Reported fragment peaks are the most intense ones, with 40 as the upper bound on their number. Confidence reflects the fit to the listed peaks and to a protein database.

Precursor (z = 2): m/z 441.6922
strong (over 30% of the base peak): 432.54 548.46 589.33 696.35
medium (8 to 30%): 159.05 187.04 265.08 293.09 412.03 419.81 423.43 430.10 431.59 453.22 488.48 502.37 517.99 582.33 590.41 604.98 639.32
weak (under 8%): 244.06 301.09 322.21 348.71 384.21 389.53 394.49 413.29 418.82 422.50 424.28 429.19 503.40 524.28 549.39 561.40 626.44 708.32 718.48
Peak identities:
- 322.21: y2 +FR
- 453.22: y3 +M
- 582.33: y4 +E
- 639.32: y5 +G
- 696.35: y6 +G
- 348.71: y6^2+
- 384.21: y7^2+ +A
- 187.04: b2 +DA
- 244.06: b3 +G
- 301.09: b4 +G
- 430.10: b5 +E
- 708.32: b7 +MF
- 159.05: a2
- 432.54: precursor-18^2+
Top hit: DAGGEMFR (prob. 99%)
Chemical formula: C36H55N11O13S | Mass error: -0.3 ppm | Matched intensity: 50% | Backbone bonds with an ion: 7 of 7

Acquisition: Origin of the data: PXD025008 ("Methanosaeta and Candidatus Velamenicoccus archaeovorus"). Sample details: run type: fraction series; organism: Methanosaeta and Candidatus Velamenicoccus archaeovorus (enrichment culture); material: cells; medium: methanogenic medium with limonene as carbon source; fraction: gel slice 10. Proteolysis was carried out with trypsin. The instrument was LTQ Orbitrap Velos, and the fragmentation method was CID. Fragment masses are of low resolution, good to about 0.5 m/z.